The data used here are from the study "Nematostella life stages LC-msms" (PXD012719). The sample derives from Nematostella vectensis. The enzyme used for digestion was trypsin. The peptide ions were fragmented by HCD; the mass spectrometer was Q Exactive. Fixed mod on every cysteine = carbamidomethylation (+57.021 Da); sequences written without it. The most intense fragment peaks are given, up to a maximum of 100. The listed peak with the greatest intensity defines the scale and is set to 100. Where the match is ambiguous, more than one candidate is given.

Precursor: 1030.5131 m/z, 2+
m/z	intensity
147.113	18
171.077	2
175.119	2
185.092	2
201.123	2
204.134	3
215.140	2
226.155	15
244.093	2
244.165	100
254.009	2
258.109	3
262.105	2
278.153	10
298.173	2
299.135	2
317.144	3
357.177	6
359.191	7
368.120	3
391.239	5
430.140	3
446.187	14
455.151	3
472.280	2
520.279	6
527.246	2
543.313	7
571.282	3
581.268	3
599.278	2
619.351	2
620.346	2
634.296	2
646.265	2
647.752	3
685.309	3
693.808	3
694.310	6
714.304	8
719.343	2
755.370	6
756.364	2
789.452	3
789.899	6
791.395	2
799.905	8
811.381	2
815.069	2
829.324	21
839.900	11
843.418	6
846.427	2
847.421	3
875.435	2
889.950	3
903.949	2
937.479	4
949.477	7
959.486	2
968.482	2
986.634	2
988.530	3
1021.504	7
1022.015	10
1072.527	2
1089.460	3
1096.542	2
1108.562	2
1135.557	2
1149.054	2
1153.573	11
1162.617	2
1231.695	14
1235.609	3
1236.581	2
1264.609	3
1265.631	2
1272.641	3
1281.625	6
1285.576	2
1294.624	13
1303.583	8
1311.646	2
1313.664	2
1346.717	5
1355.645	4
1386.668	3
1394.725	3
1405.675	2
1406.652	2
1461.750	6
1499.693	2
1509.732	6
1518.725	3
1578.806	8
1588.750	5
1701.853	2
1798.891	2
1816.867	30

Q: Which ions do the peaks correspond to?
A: y1 at 147.11 | int. SL at 201.12 | int. TL at 215.14 | y2-H2O at 226.16 | b3-H2O at 244.09 | y2 at 244.17 | b3 at 262.11 | b4-H2O at 357.18 | y3 at 359.19 | int. HDD at 368.12 | int. SHDD at 455.15 | y4 at 472.28 | y5 at 543.31 | a6 at 571.28 | b6-H2O at 581.27 | b6 at 599.28 | b13-H2O++ at 693.81 | b7 at 714.30 | y14-NH3++ at 791.40 | y14++ at 799.91 | b8 at 829.32 | y15++ at 843.42 | precursor-H2O++ at 1021.50 | precursor-NH3++ at 1022.02 | b10 at 1089.46 | y11 at 1231.70 | b12-H2O at 1285.58 | b12 at 1303.58 | y12 at 1346.72 | y13 at 1461.75 | b14-H2O at 1499.69 | b15 at 1588.75 | b16 at 1701.85 | y16 at 1798.89 | b17 at 1816.87

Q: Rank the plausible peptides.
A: SSSLSHDDPYTLTLALDPK (confidence 99%)